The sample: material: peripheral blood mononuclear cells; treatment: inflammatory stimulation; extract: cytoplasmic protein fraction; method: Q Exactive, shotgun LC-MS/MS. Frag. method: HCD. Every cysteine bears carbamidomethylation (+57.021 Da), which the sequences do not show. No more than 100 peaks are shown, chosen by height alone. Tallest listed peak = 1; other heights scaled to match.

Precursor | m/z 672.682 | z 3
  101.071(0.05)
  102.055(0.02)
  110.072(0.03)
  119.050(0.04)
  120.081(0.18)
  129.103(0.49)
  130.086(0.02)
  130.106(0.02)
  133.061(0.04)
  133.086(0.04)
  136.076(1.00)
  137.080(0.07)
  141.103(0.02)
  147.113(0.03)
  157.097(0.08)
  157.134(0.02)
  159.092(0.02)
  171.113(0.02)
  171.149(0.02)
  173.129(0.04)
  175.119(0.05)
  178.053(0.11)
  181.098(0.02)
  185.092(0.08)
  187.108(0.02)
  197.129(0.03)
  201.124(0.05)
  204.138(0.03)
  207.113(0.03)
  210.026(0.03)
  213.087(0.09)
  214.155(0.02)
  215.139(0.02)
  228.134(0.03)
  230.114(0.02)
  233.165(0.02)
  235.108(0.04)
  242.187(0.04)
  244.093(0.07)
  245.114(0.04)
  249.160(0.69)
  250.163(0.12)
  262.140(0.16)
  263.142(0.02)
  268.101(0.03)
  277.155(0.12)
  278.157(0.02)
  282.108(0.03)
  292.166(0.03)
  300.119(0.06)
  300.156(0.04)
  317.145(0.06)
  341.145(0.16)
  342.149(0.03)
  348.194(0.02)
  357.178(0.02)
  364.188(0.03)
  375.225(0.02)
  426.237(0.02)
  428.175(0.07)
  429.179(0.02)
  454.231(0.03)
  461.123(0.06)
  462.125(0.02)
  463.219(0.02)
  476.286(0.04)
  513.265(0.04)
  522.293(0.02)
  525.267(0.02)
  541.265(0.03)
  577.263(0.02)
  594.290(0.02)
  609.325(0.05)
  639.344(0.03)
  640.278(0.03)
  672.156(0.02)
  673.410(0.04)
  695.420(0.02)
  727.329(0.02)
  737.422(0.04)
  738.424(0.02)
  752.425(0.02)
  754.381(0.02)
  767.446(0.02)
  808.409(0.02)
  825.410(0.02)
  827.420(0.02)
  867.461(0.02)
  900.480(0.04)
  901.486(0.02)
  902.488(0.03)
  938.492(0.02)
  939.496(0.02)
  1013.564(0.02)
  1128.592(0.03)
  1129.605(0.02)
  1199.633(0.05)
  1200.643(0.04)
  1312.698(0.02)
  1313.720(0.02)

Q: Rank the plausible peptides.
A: YISPDQLADLYKSFIKD, 99%

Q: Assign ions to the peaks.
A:
  136.076 imm Y
  249.160 a2
  120.081 imm F
  341.145 PDQ internal
  262.140 y2
  277.155 b2
  250.163 a2+i
  213.087 PD internal
  157.097 SP-CO internal
  185.092 SP internal
  137.080 imm Y+i
  428.175 SPDQ internal
  244.093 DQ internal
  300.119 SPD internal
  101.071 imm Q
  1199.633 y10
  201.124 IS internal
  609.325 y5
  737.422 y6
  242.187 IK internal
  235.108 SF internal
  476.286 KSFI internal
  300.156 LAD internal
  900.480 y7
  245.114 y2-NH3
  173.129 IS-CO internal
  1200.643 y10+i
  454.231 PDQL internal
  207.113 SF-CO internal
  282.108 SPD-H2O internal
  1128.592 y9
  364.188 b3
  342.149 PDQ internal+i
  292.166 YK internal
  278.157 b2+i
  1013.564 y8
  901.486 y7+i
  1129.605 y9+i
  375.225 y3
  525.267 PDQLA internal
  348.194 SFI internal
  429.179 SPDQ internal+i
  263.142 y2+i
  463.219 ADLY internal
  738.424 y6+i
  357.178 DQL internal
  522.293 y4

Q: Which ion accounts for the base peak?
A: The ion observed at m/z 136.076 is imm Y. It represents the immonium ion of tyrosine.

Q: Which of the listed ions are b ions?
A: b2 and b3.

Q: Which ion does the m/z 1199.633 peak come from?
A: At m/z 1199.633 the ion is y10, which denotes the last 10 residues (ADLYKSFIKD), charge 1+.